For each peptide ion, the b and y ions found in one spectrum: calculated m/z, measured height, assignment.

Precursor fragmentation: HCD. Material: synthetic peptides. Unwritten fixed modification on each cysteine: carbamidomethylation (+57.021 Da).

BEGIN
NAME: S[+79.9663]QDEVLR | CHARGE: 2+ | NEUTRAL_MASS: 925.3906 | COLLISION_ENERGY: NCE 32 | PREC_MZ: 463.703
m/z;int;Ion
631.341;100;y5
516.314;79;y4
175.119;52;y1
387.271;40;y3
288.203;38;y2
759.400;6;y6
END

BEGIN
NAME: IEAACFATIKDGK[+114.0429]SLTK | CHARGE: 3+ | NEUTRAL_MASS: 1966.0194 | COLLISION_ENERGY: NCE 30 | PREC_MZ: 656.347
m/z;int;Ion
862.954;100;y15^2+
927.475;53;y16^2+
243.134;49;b2
827.435;33;y14^2+
791.917;26;y13^2+
990.558;20;y8
711.901;15;y12^2+
862.463;15;y7
638.367;13;y11^2+
1204.690;13;y10
314.171;11;b3
747.436;10;y6
1103.642;9;y9
248.160;8;y2
1275.727;6;y11
147.113;5;y1
448.277;5;y4
602.848;4;y10^2+
361.245;3;y3
385.208;3;b4
495.783;3;y8^2+
1422.795;2;y12
END

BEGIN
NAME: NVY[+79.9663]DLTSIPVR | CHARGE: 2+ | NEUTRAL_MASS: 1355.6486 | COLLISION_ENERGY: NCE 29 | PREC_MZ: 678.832
m/z;int;Ion
1143.545;100;y9
371.240;74;y3
672.404;47;y6
571.356;33;y5
900.515;28;y8
214.119;24;b2
785.488;18;y7
572.175;15;b4
484.324;13;y4
457.148;10;b3
685.259;9;b5
621.810;8;y10^2+
175.119;7;y1
786.307;4;b6
873.339;2;b7
END

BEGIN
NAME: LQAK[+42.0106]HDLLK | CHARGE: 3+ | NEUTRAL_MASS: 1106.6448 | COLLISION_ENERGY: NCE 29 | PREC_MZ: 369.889
m/z;int;Ion
147.113;100;y1
625.367;59;y5
433.758;44;y7^2+
488.308;39;y4
242.150;35;b2
260.197;34;y2
373.281;29;y3
398.240;27;y6^2+
735.378;15;b6
313.187;14;b3
795.472;13;y6
866.509;9;y7
368.193;7;b6^2+
848.462;6;b7
497.788;3;y8^2+
END

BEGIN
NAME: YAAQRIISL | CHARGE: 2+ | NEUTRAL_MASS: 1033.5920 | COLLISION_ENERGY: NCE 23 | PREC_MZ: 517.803
m/z;int;Ion
816.473;100;b7
800.499;94;y7
219.134;88;y2
235.108;54;b2
703.389;35;b6
452.256;28;b8^2+
871.536;25;y8
352.198;20;b6^2+
408.740;19;b7^2+
729.462;19;y6
903.505;18;b8
132.102;14;y1
400.753;11;y7^2+
306.145;10;b3
601.403;10;y5
332.218;8;y3
590.305;8;b5
434.203;3;b4
436.272;3;y8^2+
END

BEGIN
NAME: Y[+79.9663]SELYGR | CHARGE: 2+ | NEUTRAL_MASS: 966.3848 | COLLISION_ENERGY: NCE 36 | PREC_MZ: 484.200
m/z;int;Ion
395.204;100;y3
508.288;81;y4
232.140;68;y2
637.330;57;y5
724.362;53;y6
331.069;49;b2
175.119;34;y1
460.112;10;b3
END

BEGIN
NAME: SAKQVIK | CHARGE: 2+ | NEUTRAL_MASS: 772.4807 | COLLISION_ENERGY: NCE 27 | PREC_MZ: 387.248
m/z;int;Ion
147.113;100;y1
514.298;72;b5
615.419;63;y5
343.732;47;y6^2+
308.213;33;y5^2+
487.324;30;y4
260.197;29;y2
627.382;29;b6
159.076;24;b2
415.230;23;b4
359.265;14;y3
287.171;9;b3
244.166;8;y4^2+
686.456;6;y6
END

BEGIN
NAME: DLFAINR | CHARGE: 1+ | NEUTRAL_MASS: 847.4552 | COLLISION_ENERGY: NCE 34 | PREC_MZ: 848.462
m/z;int;Ion
175.119;100;y1
733.436;97;y6
376.187;76;b3
447.224;69;b4
229.118;27;b2
560.308;10;b5
289.162;9;y2
473.283;9;y4
620.352;6;y5
402.246;4;y3
END

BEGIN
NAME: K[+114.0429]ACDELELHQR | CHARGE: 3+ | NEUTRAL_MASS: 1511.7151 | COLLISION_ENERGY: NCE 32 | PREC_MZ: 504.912
m/z;int;Ion
440.236;100;y3
682.363;86;y5
553.320;85;y4
600.277;72;y9^2+
635.796;51;y10^2+
718.282;40;b5
303.178;38;y2
277.164;28;y4^2+
795.447;28;y6
220.622;27;y3^2+
175.119;24;y1
1039.517;20;y8
924.490;17;y7
831.367;16;b6
589.240;15;b4
398.227;13;y6^2+
520.262;12;y8^2+
314.182;11;b2
462.749;10;y7^2+
960.409;10;b7
341.685;9;y5^2+
474.213;9;b3
1199.547;4;y9
1270.584;4;y10
1073.493;2;b8
END

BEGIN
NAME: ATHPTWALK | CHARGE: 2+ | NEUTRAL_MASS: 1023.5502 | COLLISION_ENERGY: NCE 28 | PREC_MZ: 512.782
m/z;int;Ion
715.414;100;y6
426.740;83;y7^2+
310.151;36;b3
147.113;17;y1
765.368;11;b7
477.264;8;y8^2+
260.197;7;y2
852.473;7;y7
878.452;6;b8
618.361;5;y5
173.092;4;b2
331.234;4;y3
358.211;4;y6^2+
517.313;4;y4
383.188;2;b7^2+
694.331;2;b6
508.251;1;b5
END

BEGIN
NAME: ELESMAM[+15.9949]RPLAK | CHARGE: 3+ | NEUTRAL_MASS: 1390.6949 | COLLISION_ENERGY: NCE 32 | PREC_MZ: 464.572
m/z;int;Ion
510.770;100;y9^2+
401.734;68;y7^2+
147.113;67;y1
575.291;67;y10^2+
467.254;52;y8^2+
218.150;34;y2
802.460;32;y7
428.287;19;y4
731.423;18;y6
243.134;15;b2
366.215;12;y6^2+
584.388;10;y5
292.698;7;y5^2+
933.501;7;y8
631.833;5;y11^2+
END

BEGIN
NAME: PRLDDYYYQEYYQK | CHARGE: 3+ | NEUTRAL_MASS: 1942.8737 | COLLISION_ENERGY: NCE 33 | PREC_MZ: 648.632
m/z;int;Ion
760.362;100;b6
597.299;86;b5
923.426;72;b7
730.341;31;y5
438.235;28;y3
601.298;26;y4
858.399;23;y6
1021.463;20;y7
275.171;17;y2
147.113;13;y1
482.272;11;b4
1086.489;11;b8
254.161;5;b2
380.685;5;b6^2+
1184.526;3;y8
1214.548;3;b9
1343.590;3;b10
462.217;2;b7^2+
511.235;2;y7^2+
607.777;2;b9^2+
672.299;2;b10^2+
301.153;1;y4^2+
543.748;1;b8^2+
END

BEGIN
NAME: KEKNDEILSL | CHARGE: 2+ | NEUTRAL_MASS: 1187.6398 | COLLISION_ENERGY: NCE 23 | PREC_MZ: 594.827
m/z;int;Ion
970.520;100;b8
219.134;89;y2
529.280;69;b9^2+
485.764;68;b8^2+
857.436;63;b7
429.222;28;b7^2+
332.218;21;y3
1060.552;12;y9
744.352;11;b6
1057.552;10;b9
615.310;9;b5
132.102;7;y1
931.509;6;y8
445.302;3;y4
258.145;2;b2
386.240;2;b3
574.345;2;y5
500.283;1;b4
END

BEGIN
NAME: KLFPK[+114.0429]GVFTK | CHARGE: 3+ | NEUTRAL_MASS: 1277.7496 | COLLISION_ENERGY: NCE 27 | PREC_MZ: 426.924
m/z;int;Ion
445.758;100;y7^2+
551.319;71;y5
389.255;48;b3
395.229;35;y3
248.160;19;y2
519.293;17;y8^2+
147.113;15;y1
397.232;11;y6^2+
494.297;11;y4
486.307;10;b4
242.186;7;b2
364.726;4;b5^2+
793.457;4;y6
890.509;4;y7
247.652;1;y4^2+
728.445;1;b5
785.467;1;b6
END